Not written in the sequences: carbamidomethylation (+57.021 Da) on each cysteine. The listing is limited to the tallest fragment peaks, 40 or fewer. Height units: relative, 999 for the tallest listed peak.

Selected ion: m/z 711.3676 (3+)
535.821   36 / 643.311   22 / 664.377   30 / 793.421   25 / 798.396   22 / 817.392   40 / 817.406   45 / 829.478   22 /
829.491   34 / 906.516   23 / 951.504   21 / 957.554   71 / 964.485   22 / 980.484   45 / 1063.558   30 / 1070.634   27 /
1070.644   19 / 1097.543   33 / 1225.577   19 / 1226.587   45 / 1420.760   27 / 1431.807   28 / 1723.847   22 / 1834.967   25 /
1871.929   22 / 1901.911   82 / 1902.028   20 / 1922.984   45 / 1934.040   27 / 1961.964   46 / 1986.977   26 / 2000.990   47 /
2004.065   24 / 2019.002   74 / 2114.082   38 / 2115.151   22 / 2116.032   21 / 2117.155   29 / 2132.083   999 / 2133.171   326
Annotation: 664.377 -> y5 | 793.421 -> y6 +E | 906.516 -> y7 +L | 1961.964 -> y17 | 2019.002 -> y18 +G | 798.396 -> b8 | 1097.543 -> b11 +LAD | 1226.587 -> b12 +E | 1871.929 -> b17 | 2000.990 -> y18-H2O | 2132.083 -> parent
Match: LGGMARPDLADELEKQFNK (confidence 90%)
Modified residues: none
Elemental formula: C92H150N26O30S
Monoisotopic mass: 2131.0732 Da
Cleavages seen: 8 of 18
Protein: Aldehyde dehydrogenase family protein (D1632_17390, A0A3M7L7S5)
Residues: 280-298
Protein's organism: Chryseobacterium nematophagum
Order not shown by the fragments: G3-D8, L9-D11, K15-F17, N18-K19

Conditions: Sample origin: Chryseobacterium nematophagum. Experimental condition: material: culture supernatant (secreted proteins); genotype: wild type; time: overnight culture; extract: TCA precipitation. The enzyme used for digestion was trypsin. The experiment used timsTOF HT as its mass spectrometer.